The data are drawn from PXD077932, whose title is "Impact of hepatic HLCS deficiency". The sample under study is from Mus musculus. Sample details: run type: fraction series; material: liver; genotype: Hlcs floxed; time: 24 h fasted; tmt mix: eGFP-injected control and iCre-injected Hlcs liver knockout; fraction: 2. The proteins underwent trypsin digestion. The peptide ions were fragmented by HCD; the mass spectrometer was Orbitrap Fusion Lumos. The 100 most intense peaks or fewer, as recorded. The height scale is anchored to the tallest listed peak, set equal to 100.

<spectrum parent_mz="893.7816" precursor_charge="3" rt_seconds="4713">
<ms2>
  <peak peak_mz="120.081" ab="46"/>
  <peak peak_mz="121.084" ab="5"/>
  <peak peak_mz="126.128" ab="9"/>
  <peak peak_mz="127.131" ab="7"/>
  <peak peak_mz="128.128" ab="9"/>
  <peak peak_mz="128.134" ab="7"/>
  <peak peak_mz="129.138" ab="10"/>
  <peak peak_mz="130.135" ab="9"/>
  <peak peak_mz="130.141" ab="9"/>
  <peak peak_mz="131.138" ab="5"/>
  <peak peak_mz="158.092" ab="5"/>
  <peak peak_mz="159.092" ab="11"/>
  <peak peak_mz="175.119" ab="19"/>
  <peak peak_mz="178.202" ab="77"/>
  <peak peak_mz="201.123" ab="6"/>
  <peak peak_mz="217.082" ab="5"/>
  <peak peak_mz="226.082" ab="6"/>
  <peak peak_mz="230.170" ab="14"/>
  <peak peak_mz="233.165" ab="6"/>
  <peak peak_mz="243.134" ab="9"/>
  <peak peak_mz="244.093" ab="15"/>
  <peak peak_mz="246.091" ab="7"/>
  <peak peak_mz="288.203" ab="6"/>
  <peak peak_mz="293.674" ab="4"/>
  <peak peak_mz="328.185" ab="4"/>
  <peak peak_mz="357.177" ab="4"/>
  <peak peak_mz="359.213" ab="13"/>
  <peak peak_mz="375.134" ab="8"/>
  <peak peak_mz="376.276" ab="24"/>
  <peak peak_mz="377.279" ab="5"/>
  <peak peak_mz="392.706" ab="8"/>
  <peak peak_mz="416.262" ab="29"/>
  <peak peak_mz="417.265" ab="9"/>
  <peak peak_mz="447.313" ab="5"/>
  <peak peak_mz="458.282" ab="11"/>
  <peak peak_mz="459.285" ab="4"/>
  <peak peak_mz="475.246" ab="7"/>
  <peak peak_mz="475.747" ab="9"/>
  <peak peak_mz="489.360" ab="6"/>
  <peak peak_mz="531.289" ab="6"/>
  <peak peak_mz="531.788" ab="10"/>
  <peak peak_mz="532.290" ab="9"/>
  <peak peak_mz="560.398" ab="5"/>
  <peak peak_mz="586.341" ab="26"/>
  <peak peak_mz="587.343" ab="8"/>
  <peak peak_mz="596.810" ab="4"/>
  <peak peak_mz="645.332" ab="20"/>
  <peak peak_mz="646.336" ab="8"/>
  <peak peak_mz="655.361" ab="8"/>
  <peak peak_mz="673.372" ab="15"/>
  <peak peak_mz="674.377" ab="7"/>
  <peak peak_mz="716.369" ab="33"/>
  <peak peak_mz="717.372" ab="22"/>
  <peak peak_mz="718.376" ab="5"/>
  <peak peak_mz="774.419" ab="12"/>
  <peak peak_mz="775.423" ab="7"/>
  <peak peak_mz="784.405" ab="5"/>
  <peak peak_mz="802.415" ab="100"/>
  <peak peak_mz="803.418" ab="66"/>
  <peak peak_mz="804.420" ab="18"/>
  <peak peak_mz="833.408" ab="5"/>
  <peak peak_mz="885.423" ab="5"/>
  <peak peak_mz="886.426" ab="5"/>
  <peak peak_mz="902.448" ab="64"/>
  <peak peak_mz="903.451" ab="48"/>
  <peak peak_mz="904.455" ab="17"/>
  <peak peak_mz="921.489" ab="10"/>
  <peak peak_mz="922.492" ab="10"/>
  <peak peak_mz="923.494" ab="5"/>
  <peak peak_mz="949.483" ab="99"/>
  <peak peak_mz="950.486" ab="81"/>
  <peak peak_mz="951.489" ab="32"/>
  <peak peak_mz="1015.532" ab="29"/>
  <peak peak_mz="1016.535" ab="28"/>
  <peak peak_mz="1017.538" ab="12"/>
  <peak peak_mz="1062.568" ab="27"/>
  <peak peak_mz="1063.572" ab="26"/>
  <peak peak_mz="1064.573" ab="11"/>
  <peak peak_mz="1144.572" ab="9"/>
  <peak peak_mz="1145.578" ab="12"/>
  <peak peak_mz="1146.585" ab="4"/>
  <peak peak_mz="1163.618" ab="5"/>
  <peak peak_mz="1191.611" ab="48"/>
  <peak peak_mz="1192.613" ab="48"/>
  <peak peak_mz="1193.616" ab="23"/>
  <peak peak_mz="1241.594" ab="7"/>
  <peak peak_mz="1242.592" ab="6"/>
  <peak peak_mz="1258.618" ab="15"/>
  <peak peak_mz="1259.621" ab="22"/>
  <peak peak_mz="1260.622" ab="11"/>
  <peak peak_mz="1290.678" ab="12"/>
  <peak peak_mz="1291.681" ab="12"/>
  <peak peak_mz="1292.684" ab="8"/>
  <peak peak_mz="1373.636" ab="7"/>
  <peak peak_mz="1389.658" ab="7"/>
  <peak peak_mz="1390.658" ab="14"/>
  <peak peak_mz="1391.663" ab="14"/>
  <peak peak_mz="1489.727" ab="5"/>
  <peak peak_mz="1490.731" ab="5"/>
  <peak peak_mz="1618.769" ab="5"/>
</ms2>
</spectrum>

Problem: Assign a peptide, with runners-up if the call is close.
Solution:
1. [+229.1629]-EVQSEFIEVMNEIWANDQIR (confidence 0.99)

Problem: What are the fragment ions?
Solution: 802.415: b5 | 949.483: b6 | 950.486: b6 isotope | 803.418: b5 isotope | 902.448: y7 | 1192.613: b8 isotope | 903.451: y7 isotope | 1191.611: b8 | 120.081: Imm-F | 716.369: y6 | 951.489: b6 2nd isotope | 416.262: y3 | 1015.532: y8 | 1016.535: y8 isotope | 1062.568: b7 | 586.341: b3 | 1063.572: b7 isotope | 1193.616: b8 2nd isotope | 1259.621: y10 isotope | 717.372: y6 isotope | 645.332: y5 | 175.119: y1 | 804.420: b5 2nd isotope | 904.455: y7 2nd isotope | 244.093: internal-NE | 673.372: b4 | 1258.618: y10 | 230.170: cleaved tag | 359.213: b1 | 774.419: a5 | 1291.681: b9 isotope | 1017.538: y8 2nd isotope | 1290.678: b9 | 1145.578: y9 isotope | 159.092: Imm-W | 1260.622: y10 2nd isotope | 458.282: b2 | 1064.573: b7 2nd isotope | 922.492: a6 isotope | 921.489: a6 | 129.138: reporter | 243.134: internal-IE | 128.128: reporter | 130.135: reporter | 1144.572: y9 | 130.141: reporter | 417.265: y3 isotope | 126.128: reporter | 587.343: b3 isotope | 375.134: internal-MNE | 1292.684: b9 2nd isotope | 646.336: y5 isotope | 655.361: b4-18 | 775.423: a5 isotope | 127.131: reporter | 246.091: internal-MN | 128.134: reporter | 1389.658: y11 | 674.377: b4 isotope | 1241.594: y10-17 | 1242.592: y10-17 isotope | 226.082: internal-NE-18 | 531.289: y4 | 288.203: y2 | 886.426: y7-17 isotope | 784.405: b5-18 | 121.084: Imm-F isotope | 885.423: y7-17 | 1163.618: a8 | 923.494: a6 2nd isotope | 718.376: y6 2nd isotope | 158.092: y1-17 | 131.138: reporter | 217.082: internal-SE | 357.177: internal-NEI | 1146.585: y9 2nd isotope | 459.285: b2 isotope

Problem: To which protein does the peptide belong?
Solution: Trifunctional enzyme subunit alpha, mitochondrial (Hadha, Q8BMS1), residues 67 to 86.